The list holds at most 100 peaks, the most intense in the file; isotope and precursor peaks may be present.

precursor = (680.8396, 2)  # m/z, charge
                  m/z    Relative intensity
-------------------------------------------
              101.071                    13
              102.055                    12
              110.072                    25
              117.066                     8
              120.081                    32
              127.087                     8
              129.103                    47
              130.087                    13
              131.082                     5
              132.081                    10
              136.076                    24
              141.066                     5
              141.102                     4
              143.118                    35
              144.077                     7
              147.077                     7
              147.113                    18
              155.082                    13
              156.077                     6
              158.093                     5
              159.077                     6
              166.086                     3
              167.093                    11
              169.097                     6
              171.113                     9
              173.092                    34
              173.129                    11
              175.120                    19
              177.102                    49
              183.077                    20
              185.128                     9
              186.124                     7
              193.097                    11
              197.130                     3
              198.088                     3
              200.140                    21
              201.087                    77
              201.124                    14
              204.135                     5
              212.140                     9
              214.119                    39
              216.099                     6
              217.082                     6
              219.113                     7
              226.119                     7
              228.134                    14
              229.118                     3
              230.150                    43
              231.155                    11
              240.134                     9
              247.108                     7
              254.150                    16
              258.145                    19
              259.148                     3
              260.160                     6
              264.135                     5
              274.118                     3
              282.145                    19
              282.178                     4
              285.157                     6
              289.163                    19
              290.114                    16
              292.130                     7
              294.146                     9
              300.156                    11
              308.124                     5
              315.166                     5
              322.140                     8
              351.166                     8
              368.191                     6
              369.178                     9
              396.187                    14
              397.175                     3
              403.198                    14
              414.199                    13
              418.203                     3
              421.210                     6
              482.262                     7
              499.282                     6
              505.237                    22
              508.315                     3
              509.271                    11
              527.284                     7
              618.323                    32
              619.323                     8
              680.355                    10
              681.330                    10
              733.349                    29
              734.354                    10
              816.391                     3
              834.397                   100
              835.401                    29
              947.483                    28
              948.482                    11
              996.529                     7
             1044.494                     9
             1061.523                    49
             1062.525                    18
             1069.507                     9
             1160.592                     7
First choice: EAVNITDLSENR (almost certain)
PTMs: none; Formula: C55H93N17O23; Precursor mass error: +1.2 ppm; Share of listed intensity explained: 55%; Protein: Interleukin-1 receptor antagonist protein (IL1RN, P18510); Position in protein: 106-117; Species: Homo sapiens; Stretches of unproven order: E1-A2
Assignments: 102.055 a1+, 143.118 int. AV-CO, 158.093 y1-NH3+, 171.113 int. AV, 173.092 a2+, 173.129 int. LS-CO, 175.120 y1+, 183.077 b2-H2O+, 186.124 int. VN-CO, 200.140 int. NI-CO, 201.087 b2+, 201.124 int. LS, 214.119 int. VN, 217.082 int. TD, 228.134 int. NI, 229.118 int. DL, 282.145 b3-H2O+, 285.157 int. AVN, 289.163 y2+, 300.156 b3+, 396.187 b4-H2O+, 397.175 b4-NH3+, 414.199 b4+, 418.203 y3+, 505.237 y4+, 509.271 b5-H2O+, 527.284 b5+, 618.323 y5+, 619.323 y5+ isotope, 733.349 y6+, 734.354 y6+ isotope, 816.391 y7-H2O+, 834.397 y7+, 835.401 y7+ isotope, 947.483 y8+, 948.482 y8+ isotope, 1044.494 y9-NH3+, 1061.523 y9+, 1062.525 y9+ isotope, 1160.592 y10+

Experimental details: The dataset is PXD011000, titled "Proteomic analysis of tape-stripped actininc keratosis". The sample under study is from Homo sapiens. Conditions of this sample: material: skin stratum corneum (tape strip); clinical group: actinic keratosis lesion. The enzyme used for digestion was trypsin. Acquisition: HCD on Q Exactive.